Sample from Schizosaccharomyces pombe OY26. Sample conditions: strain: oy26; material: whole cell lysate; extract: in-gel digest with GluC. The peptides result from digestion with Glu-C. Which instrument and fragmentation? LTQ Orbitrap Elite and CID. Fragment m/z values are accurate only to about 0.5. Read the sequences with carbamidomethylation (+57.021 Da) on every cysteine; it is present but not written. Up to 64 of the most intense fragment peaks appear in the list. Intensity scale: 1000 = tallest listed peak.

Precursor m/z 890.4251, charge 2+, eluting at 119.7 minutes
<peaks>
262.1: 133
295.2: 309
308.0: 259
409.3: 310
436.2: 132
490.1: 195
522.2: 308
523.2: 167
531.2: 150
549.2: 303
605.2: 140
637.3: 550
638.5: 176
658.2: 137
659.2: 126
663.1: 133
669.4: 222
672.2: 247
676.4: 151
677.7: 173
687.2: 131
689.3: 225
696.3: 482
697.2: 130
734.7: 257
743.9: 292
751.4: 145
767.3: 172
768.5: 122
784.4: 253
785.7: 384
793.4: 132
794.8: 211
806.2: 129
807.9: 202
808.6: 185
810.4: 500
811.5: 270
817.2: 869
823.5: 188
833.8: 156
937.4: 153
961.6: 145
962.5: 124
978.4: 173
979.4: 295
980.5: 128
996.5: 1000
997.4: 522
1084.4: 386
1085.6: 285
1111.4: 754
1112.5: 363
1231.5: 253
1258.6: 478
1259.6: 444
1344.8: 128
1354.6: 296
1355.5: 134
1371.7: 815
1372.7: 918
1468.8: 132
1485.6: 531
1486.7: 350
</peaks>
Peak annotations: y2 +FE = 295.2, y3 +N = 409.3, y4 +L = 522.2, y5 +F = 669.4, y6 +D = 784.4, y9 +NSV = 1084.4, y10 +F = 1231.5, b2 +FC = 308.0, b3 +K = 436.2, b4 +L = 549.2, b5 +F = 696.3, b6 +N = 810.4, b8 +SV = 996.5, b9 +D = 1111.4, b10 +F = 1258.6, b11 +L = 1371.7, b12 +N = 1485.6, y6-NH3 = 767.3, b4-H2O = 531.2, b6-NH3 = 793.4, b8-H2O = 978.4, b8-NH3 = 979.4, b11-NH3 = 1354.6, y13++ or b13++ = 817.2, b5 isotope = 697.2, b6 isotope = 811.5, b8-NH3 isotope = 980.5, b8 isotope = 997.4, y9 isotope = 1085.6, b9 isotope = 1112.5, b10 isotope = 1259.6, b11-NH3 isotope = 1355.5, b12 isotope = 1486.7
Peptide candidates:
* FCKLFNSVDFLNFE, 99%
Chemical formula: C84H118N18O23S
Mass error: +1.0 ppm
Matched intensity: 65%
Backbone bonds with an ion: 10 of 13
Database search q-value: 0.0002
Source protein: Acid phosphatase (pho1, P08091)
Location: 268-281
Protein's organism: Schizosaccharomyces pombe
Neutral mass: 1778.836 Da
Stretches of unproven order: F1-C2, S7-V8, F13-E14